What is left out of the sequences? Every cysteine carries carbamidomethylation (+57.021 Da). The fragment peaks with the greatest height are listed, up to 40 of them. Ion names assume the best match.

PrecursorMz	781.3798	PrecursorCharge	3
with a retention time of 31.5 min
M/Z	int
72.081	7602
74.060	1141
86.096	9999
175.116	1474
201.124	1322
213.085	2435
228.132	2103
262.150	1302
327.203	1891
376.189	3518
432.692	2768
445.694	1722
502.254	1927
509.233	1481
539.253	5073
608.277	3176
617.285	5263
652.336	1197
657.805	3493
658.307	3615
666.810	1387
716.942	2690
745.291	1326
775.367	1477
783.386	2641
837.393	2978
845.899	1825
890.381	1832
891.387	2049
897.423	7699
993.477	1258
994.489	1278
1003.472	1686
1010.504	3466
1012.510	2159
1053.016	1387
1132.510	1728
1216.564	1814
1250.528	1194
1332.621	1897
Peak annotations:
y1	175.116
y2	262.150
y3	376.189
y4	539.253
y5	652.336
y6	783.386
y7	897.423
y8	1010.504
b7	775.367
b8	890.381
b8^2	445.694
b9	1003.472
b10	1132.510
b11^2	617.285
b12	1332.621
b12^2	666.810
b15^2	845.899
y8-NH3	993.477
b11-H2O^2	608.277
b12-H2O^2	657.805
b12-NH3^2	658.307
b15-NH3^2	837.393
int TV	201.124
int IN	228.132
int VIN	327.203
Imm-V	72.081
Imm-T	74.060
Imm-L/I	86.096
b8 13C	891.387
y8-NH3 13C	994.489
ID: RSSSEIDDIETVINMLYNSR
Conf.: 99%
Formula: C97H160N28O37S
Error: -1.9 ppm
Explained intensity: 82%
Bonds covered: 13 of 19
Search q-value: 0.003
From protein: Sperm equatorial segment protein 1 (SPESP1, A0A9L0RL64)
Precursor neutral mass: 2341.118 Da
Stretches of unproven order: R1-D7

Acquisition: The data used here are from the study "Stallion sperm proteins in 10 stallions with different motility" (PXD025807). Sample from Equus caballus. The peptides come from proteins digested with trypsin. These are CID spectra.